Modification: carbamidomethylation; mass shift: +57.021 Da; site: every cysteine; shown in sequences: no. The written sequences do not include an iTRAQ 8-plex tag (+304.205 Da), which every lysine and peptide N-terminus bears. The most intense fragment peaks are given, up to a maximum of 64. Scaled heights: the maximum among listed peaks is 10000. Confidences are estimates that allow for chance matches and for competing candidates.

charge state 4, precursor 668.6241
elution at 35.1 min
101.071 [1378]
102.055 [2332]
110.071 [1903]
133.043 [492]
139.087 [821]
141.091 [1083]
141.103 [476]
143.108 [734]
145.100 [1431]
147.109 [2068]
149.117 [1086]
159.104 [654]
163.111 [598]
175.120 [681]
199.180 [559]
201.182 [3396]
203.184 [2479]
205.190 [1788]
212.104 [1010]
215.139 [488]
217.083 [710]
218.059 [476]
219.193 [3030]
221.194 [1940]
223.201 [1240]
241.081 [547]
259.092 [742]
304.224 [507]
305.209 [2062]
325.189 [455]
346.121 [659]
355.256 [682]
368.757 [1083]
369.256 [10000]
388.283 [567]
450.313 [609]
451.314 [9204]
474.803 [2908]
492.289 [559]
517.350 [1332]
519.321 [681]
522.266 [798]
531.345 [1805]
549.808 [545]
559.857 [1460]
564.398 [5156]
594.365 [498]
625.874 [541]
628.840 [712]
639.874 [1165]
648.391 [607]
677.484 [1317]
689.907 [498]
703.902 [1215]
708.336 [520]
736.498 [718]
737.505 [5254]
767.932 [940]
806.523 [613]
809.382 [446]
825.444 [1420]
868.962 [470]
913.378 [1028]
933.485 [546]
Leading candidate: KPNIGCQQDSEELLK, probability 0.99
Modifications: only the fixed ones | Elemental formula: C94[13C]21H195N30[15N]3O36S | Monoisotopic mass: 2670.4779 Da | Mass error: -4.0 ppm | Matched intensity: 57%
Interpreted peaks: 101.071 [immonium Q]; 102.055 [immonium E]; 133.043 [immonium C(cam)]; 212.104 [int(PN)]; 217.083 [int(SE)]; 218.059 [int(GC)]; 241.081 [int(EE-H2O)]; 259.092 [int(EE)]; 305.209 [tag ion]; 346.121 [int(SEE)]; 369.256 [b1++]; 451.314 [y1]; 474.803 [b3++]; 531.345 [b4++]; 559.857 [b5++]; 564.398 [y2]; 639.874 [b6++]; 677.484 [y3]; 703.902 [b7++]; 737.505 [b1]; 767.932 [b8++]; 806.523 [y4]; 825.444 [b9++]; 868.962 [b10++]; 933.485 [b11++]

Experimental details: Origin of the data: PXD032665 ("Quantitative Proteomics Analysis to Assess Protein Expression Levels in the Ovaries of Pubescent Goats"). The sample comes from Capra hircus. Sample details: strain: Anhui white goat; material: ovary; itraq mix: prepubertal and pubertal ovaries. Proteins were proteolysed with trypsin. Instrument used: Q Exactive HF.